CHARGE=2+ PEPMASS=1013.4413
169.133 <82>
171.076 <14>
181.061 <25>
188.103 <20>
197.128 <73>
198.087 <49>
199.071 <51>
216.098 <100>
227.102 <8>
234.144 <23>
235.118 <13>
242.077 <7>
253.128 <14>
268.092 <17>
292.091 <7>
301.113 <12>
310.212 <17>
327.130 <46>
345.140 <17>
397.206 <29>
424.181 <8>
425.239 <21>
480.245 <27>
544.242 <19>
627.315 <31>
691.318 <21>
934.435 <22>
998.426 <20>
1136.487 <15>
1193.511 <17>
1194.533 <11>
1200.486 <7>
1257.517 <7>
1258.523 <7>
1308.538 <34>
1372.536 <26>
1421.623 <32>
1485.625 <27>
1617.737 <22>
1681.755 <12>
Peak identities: 234.144 y2+ +SK | 397.206 y3+ +Y | 544.242 y4+ +M[Oxidation] | 691.318 y5+ +F | 998.426 y8+ +GSY | 1200.486 y10+ +SD | 1372.536 y11+ +D[Carbamidomethyl] | 1485.625 y12+ +L | 1681.755 y14+ +PV | 216.098 b2+ +NT | 345.140 b3+ +E | 480.245 y4-CH4SO+ | 627.315 y5-CH4SO+ | 934.435 y8-CH4SO+ | 1136.487 y10-CH4SO+ | 1308.538 y11-CH4SO+ | 1421.623 y12-CH4SO+ | 1617.737 y14-CH4SO+ | 198.087 b2-H2O+ | 199.071 b2-NH3+ | 327.130 b3-H2O+ | 424.181 b4-H2O+ | 188.103 a2+ | 169.133 int(PV-CO) | 197.128 int(PV) | 227.102 int(EP) | 310.212 int(PVL)
Rank 1: NTEPVLD[Carbamidomethyl]SDGSYFM[Oxidation]YSK [55%]; else NTEPVLDSD[Carbamidomethyl]GSYFM[Oxidation]YSK [20%]

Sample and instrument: Source organism: Homo sapiens. Conditions of this sample: strain: MCF-7; material: nuclear extract; extract: immunoprecipitate. Protease used: trypsin. MS instrument: Q Exactive | fragmentation: HCD.